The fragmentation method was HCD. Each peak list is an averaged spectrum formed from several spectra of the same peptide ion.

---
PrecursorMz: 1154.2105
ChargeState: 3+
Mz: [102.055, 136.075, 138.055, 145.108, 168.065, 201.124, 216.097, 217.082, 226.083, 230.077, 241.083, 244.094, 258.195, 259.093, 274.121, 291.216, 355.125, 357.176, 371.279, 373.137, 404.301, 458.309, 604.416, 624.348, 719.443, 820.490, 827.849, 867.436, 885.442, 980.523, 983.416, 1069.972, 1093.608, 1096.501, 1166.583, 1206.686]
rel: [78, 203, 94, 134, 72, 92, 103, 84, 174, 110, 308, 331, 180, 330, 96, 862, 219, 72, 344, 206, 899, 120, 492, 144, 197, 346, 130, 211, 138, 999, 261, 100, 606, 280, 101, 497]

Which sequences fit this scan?
(itraq4)-IISS(ph)DNELGEENEEEENVIIC(cam)TDSILK(itraq4)
Estimated confidence: 90%
Lower-ranked matches: (itraq4)-IIS(ph)SDNELGEENEEEENVIIC(cam)TDSILK(itraq4) (5%)
The doubt is over which residue is modified.

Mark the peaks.
102.055 -> imm. E; 145.108 -> tag ion; 201.124 -> int(IS); 216.097 -> int(NE-CO); 217.082 -> int(TD); 226.083 -> int(NE-H2O); 230.077 -> int(DN); 241.083 -> int(EE-H2O); 244.094 -> int(NE); 258.195 -> b1; 259.093 -> int(EE); 274.121 -> int(IC(cam)); 291.216 -> y1; 355.125 -> int(EEN-H2O); 357.176 -> int(NEL); 371.279 -> b2; 373.137 -> int(EEN); 404.301 -> y2; 458.309 -> b3; 604.416 -> y4; 719.443 -> y5; 820.490 -> y6; 885.442 -> b7-H3PO4; 980.523 -> y7; 983.416 -> b7; 1093.608 -> y8; 1096.501 -> b8; 1206.686 -> y9

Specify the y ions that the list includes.
y1, y2, y4, y5, y6, y7, y8 and y9.

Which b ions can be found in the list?
b1, b2, b3, b7 and b8.